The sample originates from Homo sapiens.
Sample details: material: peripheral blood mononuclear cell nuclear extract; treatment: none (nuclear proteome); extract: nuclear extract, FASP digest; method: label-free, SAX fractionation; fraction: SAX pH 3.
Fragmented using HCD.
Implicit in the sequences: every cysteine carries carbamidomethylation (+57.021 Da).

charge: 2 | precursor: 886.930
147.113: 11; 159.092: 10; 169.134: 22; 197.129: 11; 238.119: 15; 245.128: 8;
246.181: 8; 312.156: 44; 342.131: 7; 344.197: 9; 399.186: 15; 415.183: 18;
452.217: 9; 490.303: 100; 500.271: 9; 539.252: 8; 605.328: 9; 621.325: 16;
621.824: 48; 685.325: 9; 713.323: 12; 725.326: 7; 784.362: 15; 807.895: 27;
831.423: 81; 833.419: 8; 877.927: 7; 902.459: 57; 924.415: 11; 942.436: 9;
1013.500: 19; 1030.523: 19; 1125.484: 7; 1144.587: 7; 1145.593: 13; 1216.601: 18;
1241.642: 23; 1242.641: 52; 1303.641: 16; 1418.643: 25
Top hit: GTPVDSWQAPEDPFVK, probability 0.99
Modifications: none
Calculated monoisotopic mass: 1771.8417 Da
Source protein: Thromboxane-A synthase (TBXAS1, P24557)
Protein positions: 196-211
Species: Homo sapiens
Fragment assignments: 147.113 -> y1 | 159.092 -> imm(W) | 169.134 -> int PV-CO | 197.129 -> int PV | 238.119 -> b3-H2O | 245.128 -> int PF | 246.181 -> y2 | 312.156 -> int PVD | 342.131 -> int PED | 344.197 -> int PFV | 399.186 -> int PVDS | 452.217 -> b5-H2O | 490.303 -> y4 | 539.252 -> b6-H2O | 605.328 -> y5 | 713.323 -> int PVDSWQ | 725.326 -> b7-H2O | 807.895 -> y14(2+) | 831.423 -> y7 | 877.927 -> precursor-H2O(2+) | 902.459 -> y8 | 924.415 -> b9-H2O | 942.436 -> b9 | 1013.500 -> y9-NH3 | 1030.523 -> y9 | 1216.601 -> y10 | 1303.641 -> y11 | 1418.643 -> y12